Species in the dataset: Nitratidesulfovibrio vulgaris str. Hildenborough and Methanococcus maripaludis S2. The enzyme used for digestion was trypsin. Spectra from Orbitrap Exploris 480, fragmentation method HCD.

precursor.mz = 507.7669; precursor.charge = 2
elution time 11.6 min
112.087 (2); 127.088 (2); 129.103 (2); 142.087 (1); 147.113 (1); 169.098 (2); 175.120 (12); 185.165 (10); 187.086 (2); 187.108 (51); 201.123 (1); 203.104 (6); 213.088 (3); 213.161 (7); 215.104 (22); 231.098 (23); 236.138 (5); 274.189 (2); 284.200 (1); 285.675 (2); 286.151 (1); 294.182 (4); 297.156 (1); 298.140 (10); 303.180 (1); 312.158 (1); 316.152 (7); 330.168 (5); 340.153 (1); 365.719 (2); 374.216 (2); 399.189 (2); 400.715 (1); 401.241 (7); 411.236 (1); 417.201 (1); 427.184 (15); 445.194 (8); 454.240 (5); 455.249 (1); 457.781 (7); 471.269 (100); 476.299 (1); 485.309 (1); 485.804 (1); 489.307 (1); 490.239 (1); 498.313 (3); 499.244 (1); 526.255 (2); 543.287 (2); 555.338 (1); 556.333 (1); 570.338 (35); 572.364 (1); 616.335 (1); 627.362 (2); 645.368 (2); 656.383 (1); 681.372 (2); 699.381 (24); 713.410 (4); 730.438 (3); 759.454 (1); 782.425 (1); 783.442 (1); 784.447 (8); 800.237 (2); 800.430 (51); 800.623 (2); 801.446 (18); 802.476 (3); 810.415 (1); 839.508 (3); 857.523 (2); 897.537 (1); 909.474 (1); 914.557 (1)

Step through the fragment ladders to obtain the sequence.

Neutral precursor mass: 1013.519 Da, from m/z 507.7669 at charge 2+.

Stepping through the y ions from the C-terminus, beginning from water plus a proton (19.018):
y1 175.120: +156.102 = R
y2 303.180: +128.060 = Q
y3 374.216: +71.036 = A
y4 471.269: +97.053 = P
y5 570.338: +99.069 = V
y6 699.381: +129.043 = E
y7 800.430: +101.049 = T
Delta mass, final y ion to intact peptide (MH+): 214.10 = perhaps D + V (order unknown)

From the N-terminus, the b series, with one proton (1.007) as its origin:
b2 215.104: +214.097 = perhaps D + V (order unknown)
b3 316.152: +101.048 = T
b4 445.194: +129.042 = E

These singly charged ions give only part of the sequence: [214.097 Da]TEVPAQR.

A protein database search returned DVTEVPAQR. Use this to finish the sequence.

The gap of 214.097 is DV, calculated 214.095.
Peptide mass: 1013.514 Da (calculated).

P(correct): 0.99
Fragment annotation:
112.087,Imm-R-NH3
169.098,internal PA
175.120,y1
187.108,a2
201.123,internal VT
203.104,internal TE-CO
213.088,internal TE-H2O
215.104,b2
231.098,internal TE
236.138,y4++
285.675,y5++
286.151,y2-NH3
297.156,internal PAQ
298.140,b3-H2O
303.180,y2
312.158,internal VTE-H2O
316.152,b3
330.168,internal VTE
374.216,y3
400.715,y7++
417.201,a4
427.184,b4-H2O
445.194,b4
454.240,y4-NH3
471.269,y4
526.255,b5-H2O
570.338,y5
681.372,y6-H2O
699.381,y6
782.425,y7-H2O
800.430,y7